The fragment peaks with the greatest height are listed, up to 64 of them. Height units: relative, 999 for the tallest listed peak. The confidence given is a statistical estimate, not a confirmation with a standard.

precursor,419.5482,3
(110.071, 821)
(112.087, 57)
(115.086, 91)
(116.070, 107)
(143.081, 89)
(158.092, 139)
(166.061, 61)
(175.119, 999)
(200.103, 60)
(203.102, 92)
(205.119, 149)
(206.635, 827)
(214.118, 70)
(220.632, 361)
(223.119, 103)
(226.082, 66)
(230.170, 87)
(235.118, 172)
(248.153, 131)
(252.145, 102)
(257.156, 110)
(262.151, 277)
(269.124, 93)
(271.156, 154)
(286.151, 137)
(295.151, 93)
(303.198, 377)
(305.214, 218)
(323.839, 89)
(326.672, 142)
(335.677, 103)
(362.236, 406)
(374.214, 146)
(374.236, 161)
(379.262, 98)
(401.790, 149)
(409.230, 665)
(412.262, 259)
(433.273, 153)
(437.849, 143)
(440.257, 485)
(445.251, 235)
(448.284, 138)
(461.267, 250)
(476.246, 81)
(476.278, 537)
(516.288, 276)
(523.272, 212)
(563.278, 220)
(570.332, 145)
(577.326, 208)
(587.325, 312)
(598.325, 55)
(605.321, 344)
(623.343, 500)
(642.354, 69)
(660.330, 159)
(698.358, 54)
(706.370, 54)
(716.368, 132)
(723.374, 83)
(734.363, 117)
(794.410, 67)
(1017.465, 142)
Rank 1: [TMTpro]-GNEENPHR
Assignment confidence: very high
Modifications: a TMTpro tag on the N-terminus; Chemical formula: C45[13C]7H82N16[15N]2O18; Matched intensity: 38%; Bonds covered: 6 of 7; Protein: Beta-1,4-galactosyltransferase 3 (B4galt3, Q91YY2); Residues: 298-305; Organism: Mus musculus; Order not shown by the fragments: P6-H7
Fragment matches: Imm-H at 110.071 | Imm-R-NH3 at 112.087 | y1-NH3 at 158.092 | y1 at 175.119 | y3^2+ at 205.119 | y2-NH3 at 295.151 | whole tag at 305.214 | b1 at 362.236 | y3 at 409.230 | a2 at 448.284 | b2 at 476.278 | y4 at 523.272 | a3 at 577.326 | b3 at 605.321 | a4 at 706.370 | b4 at 734.363

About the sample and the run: The analysed material came from Mus musculus. Experimental condition: material: chondrocytes; extract: total protein (unenriched); fraction: 07. The peptides come from proteins digested with trypsin. Acquisition was done on Orbitrap Fusion Lumos.